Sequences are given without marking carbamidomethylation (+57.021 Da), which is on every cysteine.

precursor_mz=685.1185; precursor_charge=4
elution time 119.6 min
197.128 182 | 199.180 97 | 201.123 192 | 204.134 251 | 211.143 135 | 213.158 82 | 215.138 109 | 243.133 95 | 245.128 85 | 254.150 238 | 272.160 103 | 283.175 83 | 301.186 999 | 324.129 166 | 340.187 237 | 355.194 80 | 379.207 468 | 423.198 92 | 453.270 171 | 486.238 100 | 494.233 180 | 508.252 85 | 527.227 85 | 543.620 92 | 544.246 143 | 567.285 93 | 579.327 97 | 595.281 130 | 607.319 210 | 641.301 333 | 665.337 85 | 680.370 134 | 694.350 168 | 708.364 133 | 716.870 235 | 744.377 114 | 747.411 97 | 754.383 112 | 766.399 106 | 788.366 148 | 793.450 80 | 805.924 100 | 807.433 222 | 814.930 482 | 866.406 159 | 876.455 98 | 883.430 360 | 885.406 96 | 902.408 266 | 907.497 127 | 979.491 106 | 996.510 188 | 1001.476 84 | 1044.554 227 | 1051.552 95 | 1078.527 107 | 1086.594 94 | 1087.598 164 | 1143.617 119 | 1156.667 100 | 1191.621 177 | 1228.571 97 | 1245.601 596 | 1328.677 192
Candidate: VGNCLPLELIPVGTMVHNIELHPGK (0.98)
PTMs: only the fixed ones | Elemental formula: C122H201N33O34S2 | Precursor error: -0.2 ppm | Matched intensity: 56% | Backbone bonds with an ion: 15 of 24 | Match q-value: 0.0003
Assigned peaks: 204.134 (y2); 301.186 (y3); 680.370 (y6); 793.450 (y7); 907.497 (y8); 1044.554 (y9); 1143.617 (y10); 716.870 (y13^2+); 766.399 (y14^2+); 814.930 (y15^2+); 543.620 (y15^3+); 544.246 (b5); 641.301 (b6); 754.383 (b7); 883.430 (b8); 996.510 (b9); 283.175 (y3-18); 708.364 (y13-17^2+); 805.924 (y15-18^2+); 527.227 (b5-17); 866.406 (b8-17); 979.491 (b9-17); 197.128 (internal PV); 211.143 (internal LP); 215.138 (internal LE-28); 243.133 (internal LE); 254.150 (internal PVG); 340.187 (internal PLE); 355.194 (internal PVGT); 453.270 (internal LPLE); 486.238 (internal PVGTM); 494.233 (internal HNIE)

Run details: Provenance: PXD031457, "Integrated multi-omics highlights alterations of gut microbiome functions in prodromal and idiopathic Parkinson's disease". Conditions of this sample: organism: human gut metagenome; material: feces. The peptides come from proteins digested with trypsin. Measurements were performed with Q Exactive HF as the instrument.